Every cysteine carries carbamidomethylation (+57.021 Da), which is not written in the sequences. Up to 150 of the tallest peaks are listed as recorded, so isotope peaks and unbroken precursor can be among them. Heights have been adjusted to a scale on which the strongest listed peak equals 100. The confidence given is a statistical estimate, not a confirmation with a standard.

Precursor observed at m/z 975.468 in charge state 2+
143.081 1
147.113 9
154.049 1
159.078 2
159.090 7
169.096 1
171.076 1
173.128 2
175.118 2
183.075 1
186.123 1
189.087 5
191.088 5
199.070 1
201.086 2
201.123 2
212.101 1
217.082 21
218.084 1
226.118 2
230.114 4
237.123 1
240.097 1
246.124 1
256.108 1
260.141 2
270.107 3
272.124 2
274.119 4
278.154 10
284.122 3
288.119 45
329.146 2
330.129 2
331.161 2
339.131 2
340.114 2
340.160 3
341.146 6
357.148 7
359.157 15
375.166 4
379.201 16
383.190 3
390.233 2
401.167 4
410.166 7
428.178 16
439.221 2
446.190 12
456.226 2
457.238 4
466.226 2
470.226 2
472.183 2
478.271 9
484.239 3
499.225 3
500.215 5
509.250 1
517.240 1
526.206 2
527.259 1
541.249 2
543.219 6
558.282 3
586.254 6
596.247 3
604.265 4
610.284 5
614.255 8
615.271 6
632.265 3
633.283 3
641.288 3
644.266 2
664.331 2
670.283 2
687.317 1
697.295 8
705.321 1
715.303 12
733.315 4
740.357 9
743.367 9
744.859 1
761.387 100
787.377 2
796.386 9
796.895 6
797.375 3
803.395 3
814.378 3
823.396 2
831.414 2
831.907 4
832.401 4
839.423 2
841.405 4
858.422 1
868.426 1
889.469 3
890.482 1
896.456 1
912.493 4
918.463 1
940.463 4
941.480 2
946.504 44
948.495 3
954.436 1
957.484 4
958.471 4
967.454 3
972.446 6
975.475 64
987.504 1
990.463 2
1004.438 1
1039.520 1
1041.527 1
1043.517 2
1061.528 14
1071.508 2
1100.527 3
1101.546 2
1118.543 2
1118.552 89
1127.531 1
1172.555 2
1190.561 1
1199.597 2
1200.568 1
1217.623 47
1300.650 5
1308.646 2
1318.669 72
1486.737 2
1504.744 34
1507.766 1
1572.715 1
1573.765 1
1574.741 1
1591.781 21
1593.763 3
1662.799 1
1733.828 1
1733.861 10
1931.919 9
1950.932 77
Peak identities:
| m/z | ion |
|---|---|
| 147.113 | y1 |
| 278.154 | y2 |
| 379.201 | y3 |
| 478.271 | y4 |
| 664.331 | y6 |
| 761.387 | y7 |
| 946.504 | y9 |
| 1061.528 | y10 |
| 1118.552 | y11 |
| 1217.623 | y12 |
| 1318.669 | y13 |
| 1504.744 | y14 |
| 1591.781 | y15 |
| 831.907 | y16++ |
| 1733.861 | y17 |
| 217.082 | b2 |
| 288.119 | b3 |
| 359.157 | b4 |
| 446.190 | b5 |
| 632.265 | b6 |
| 733.315 | b7 |
| 1004.438 | b10 |
| 260.141 | y2-H2O |
| 1043.517 | y10-H2O |
| 1300.650 | y13-H2O |
| 1486.737 | y14-H2O |
| 1573.765 | y15-H2O |
| 1574.741 | y15-NH3 |
| 823.396 | y16-NH3++ |
| 858.422 | y17-H2O++ |
| 199.070 | b2-H2O |
| 270.107 | b3-H2O |
| 341.146 | b4-H2O |
| 428.178 | b5-H2O |
| 614.255 | b6-H2O |
| 715.303 | b7-H2O |
| 814.378 | b8-H2O |
| 189.087 | a2 |
| 331.161 | a4 |
| 705.321 | a7 |
| 143.081 | AA internal |
| 159.078 | AS internal |
| 173.128 | TV-CO internal |
| 183.075 | EA-H2O internal |
| 186.123 | GK internal |
| 201.086 | EA internal |
| 201.123 | TV internal |
| 212.101 | AAS-H2O internal |
| 230.114 | AAS internal |
| 246.124 | SW-CO internal |
| 256.108 | SW-H2O internal |
| 272.124 | EAA internal |
| 274.119 | SW internal |
| 284.122 | PGE internal |
| 329.146 | VGDG internal |
| 375.166 | SWT internal |
| 383.190 | PGEV internal |
| 484.239 | PGEVT internal |
| 159.090 | Imm-W |
| 218.084 | b2 isotope |
Hits:
- SEAASWTVGDGKPGEVTMK (confident, 99%)
Chemical formula: C83H132N22O30S; Monoisotopic mass: 1948.9200 Da; Bonds covered: 15 of 18; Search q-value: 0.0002; Source protein: Branched-chain-amino-acid aminotransferase (ilvE, A0ABY3YZ66); Position in protein: 319-337; Organism: Streptomyces rimosus

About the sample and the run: Organism of origin: Streptomyces rimosus subsp. rimosus. Recorded for this sample: material: cells. Enzyme: trypsin. Source instrument: Q Exactive HF. Where isotope peaks gave a fragment's charge, it was converted to its singly charged m/z.